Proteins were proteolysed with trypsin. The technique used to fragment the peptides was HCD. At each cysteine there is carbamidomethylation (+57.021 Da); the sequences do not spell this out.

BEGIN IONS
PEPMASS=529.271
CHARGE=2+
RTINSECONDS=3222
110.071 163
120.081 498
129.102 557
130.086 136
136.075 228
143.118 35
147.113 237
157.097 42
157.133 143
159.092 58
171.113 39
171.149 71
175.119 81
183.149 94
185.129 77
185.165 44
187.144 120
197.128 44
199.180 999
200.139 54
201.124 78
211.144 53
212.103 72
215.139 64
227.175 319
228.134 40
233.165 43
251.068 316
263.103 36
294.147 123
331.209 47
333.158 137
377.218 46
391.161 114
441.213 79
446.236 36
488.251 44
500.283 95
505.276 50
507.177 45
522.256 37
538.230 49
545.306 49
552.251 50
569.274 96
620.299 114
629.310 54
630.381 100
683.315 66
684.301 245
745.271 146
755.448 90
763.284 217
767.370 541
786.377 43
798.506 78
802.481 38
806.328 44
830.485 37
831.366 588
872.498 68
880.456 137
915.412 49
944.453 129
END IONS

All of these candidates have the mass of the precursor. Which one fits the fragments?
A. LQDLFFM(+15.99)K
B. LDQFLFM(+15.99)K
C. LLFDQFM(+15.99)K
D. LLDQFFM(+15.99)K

C
Matched fragment ions of the b and y series: 4 for A, 4 for B, 8 for C and 6 for D.

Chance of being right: 0.99
Annotation: {"F immonium": 120.081, "y1-H2O": 129.102, "y1-NH3": 130.086, "y1": 147.113, "a2": 199.180, "b2": 227.175, "internal-FD": 263.103, "y2": 294.147, "y3-CH4SO": 377.218, "internal-FDQ": 391.161, "y3": 441.213, "y4-CH4SO": 505.276, "internal-FDQF": 538.230, "y4-NH3": 552.251, "y4": 569.274, "y5-CH4SO": 620.299, "y5": 684.301, "y6-CH4SO": 767.370, "y6": 831.366, "y7-CH4SO": 880.456, "y7": 944.453}